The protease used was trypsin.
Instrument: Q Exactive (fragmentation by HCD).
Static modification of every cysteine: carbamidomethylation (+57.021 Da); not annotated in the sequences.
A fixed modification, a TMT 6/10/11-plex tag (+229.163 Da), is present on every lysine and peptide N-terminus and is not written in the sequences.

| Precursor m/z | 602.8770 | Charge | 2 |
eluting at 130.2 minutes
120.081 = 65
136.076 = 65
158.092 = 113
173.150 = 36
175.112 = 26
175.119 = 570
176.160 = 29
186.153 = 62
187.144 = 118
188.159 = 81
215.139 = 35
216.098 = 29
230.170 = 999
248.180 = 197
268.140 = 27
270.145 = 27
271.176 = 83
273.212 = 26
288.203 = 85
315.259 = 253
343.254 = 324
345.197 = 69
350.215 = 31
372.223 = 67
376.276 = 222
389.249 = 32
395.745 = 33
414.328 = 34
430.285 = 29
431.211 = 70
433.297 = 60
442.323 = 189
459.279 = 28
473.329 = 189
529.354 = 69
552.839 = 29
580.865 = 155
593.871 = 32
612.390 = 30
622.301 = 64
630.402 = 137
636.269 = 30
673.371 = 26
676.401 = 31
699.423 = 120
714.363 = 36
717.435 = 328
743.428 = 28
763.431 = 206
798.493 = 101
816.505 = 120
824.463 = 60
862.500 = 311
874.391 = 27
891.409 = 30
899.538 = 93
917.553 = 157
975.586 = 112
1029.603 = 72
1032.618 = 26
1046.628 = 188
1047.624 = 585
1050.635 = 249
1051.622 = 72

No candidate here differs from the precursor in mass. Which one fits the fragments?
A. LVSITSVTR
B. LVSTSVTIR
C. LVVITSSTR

Choice B (LVSTSVTIR). Matches (b and y ions) = 7 for A, 13 for B and 5 for C.

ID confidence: confident
Fragment assignments: 158.092 is y1-NH3+; 175.119 is y1+; 187.144 is internal-TI-CO; 215.139 is internal-TI; 230.170 is intact tag; 271.176 is y2-NH3+; 288.203 is y2+; 315.259 is a1+; 343.254 is b1+; 372.223 is y3-NH3+; 389.249 is y3+; 414.328 is a2+; 442.323 is b2+; 529.354 is b3+; 593.871 is precursor-H2O++; 612.390 is b4-H2O+; 630.402 is b4+; 676.401 is y6+; 699.423 is b5-H2O+; 717.435 is b5+; 763.431 is y7+; 798.493 is b6-H2O+; 816.505 is b6+; 862.500 is y8+; 899.538 is b7-H2O+; 917.553 is b7+